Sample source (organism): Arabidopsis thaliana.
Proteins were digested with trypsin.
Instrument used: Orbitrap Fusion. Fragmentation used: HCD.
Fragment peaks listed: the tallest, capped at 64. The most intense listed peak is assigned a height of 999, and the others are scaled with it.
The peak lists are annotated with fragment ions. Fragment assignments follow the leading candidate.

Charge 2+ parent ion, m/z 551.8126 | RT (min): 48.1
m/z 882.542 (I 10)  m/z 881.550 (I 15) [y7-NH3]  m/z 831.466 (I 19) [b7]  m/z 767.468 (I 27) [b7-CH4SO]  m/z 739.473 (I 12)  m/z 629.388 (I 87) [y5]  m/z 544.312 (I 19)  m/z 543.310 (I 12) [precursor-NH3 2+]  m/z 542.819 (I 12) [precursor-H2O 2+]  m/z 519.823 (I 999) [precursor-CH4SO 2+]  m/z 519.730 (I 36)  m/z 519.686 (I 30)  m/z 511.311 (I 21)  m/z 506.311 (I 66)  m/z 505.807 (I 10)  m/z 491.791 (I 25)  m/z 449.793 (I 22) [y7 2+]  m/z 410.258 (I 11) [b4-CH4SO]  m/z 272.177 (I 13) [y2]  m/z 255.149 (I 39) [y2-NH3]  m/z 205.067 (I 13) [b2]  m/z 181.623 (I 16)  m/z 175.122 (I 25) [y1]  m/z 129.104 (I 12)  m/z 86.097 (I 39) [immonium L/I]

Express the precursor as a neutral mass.
1101.611 Da, where the mass equals 2 times (m/z − 1.00728).

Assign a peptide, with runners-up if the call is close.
{"GM(+15.99)IRPFLPR": "very strong, 99%"}

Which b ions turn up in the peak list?
b2 and b7.

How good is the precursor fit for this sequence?
The m/z should be 551.8131 in theory, so the error is -1.0 ppm.